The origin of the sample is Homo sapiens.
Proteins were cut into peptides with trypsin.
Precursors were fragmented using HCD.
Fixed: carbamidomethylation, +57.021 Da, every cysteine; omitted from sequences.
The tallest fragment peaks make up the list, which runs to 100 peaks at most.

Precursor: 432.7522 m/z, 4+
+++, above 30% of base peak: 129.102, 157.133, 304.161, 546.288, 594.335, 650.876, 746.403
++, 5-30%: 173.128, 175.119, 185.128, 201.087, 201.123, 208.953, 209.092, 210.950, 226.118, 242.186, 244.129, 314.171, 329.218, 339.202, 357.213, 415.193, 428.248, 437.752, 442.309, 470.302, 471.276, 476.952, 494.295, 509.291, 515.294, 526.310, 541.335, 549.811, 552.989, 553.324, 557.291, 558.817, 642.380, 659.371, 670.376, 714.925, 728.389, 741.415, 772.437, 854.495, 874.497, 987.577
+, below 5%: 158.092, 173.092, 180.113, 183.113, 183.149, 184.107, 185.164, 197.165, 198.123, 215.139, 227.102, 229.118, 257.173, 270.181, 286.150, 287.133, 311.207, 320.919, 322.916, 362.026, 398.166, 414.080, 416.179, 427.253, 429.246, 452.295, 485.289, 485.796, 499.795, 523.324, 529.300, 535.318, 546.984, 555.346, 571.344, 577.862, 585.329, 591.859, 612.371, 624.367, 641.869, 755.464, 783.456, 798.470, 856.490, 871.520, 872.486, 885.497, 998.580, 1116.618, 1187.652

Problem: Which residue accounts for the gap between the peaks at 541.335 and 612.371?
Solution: The difference is 71.036, which corresponds to alanine (A), residue mass 71.037.

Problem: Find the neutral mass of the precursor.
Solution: 1726.980 Da. Working: subtract the proton mass 1.00728 from the m/z, then multiply by 4.

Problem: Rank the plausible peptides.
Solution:
1. ALDKIAEIKSLLEER (99%)

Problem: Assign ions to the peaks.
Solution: 746.403 (y6) | 157.133 (a2) | 304.161 (y2) | 594.335 (y10^2+) | 546.288 (y4) | 650.876 (y11^2+) | 874.497 (y7) | 659.371 (y5) | 244.129 (internal-DK) | 175.119 (y1) | 185.128 (b2) | 515.294 (y13^3+) | 494.295 (y8^2+) | 357.213 (b10^3+) | 314.171 (internal-IAE) | 437.752 (y7^2+) | 553.324 (y14^3+ M+1) | 541.335 (b5) | 549.811 (y9-H2O^2+) | 415.193 (y3-H2O) | 728.389 (y6-H2O) | 329.218 (internal-IKS) | 476.952 (y12^3+) | 552.989 (y14^3+) | 428.248 (b4) | 173.128 (internal-SL-CO) | 242.186 (internal-KI) | 854.495 (b8) | 201.087 (internal-AE) | 987.577 (y8) | 772.437 (y13^2+) | 714.925 (y12^2+) | 741.415 (b7) | 201.123 (internal-SL) | 558.817 (y9^2+) | 526.310 (b10-H2O^2+) | 535.318 (b10^2+) | 612.371 (b6) | 158.092 (y1-NH3) | 585.329 (y10-H2O^2+) | 641.869 (y11-H2O^2+) | 286.150 (y2-H2O) | 1116.618 (y9) | 591.859 (b11^2+) | 523.324 (b5-H2O) | 229.118 (internal-LD) | 287.133 (y2-NH3) | 856.490 (y7-H2O) | 1187.652 (y10) | 427.253 (internal-IAEI) | 311.207 (internal-IKS-H2O) | 416.179 (y3-NH3) | 183.113 (internal-SL-H2O) | 485.289 (y8-H2O^2+) | 173.092 (internal-AE-CO)

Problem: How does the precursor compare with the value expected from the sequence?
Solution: m/z calculated: 432.7530. Resulting error: -1.9 ppm.

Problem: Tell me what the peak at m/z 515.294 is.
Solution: What appears at m/z 515.294 is y13^3+, namely the last 13 residues (DKIAEIKSLLEER), charge 3+.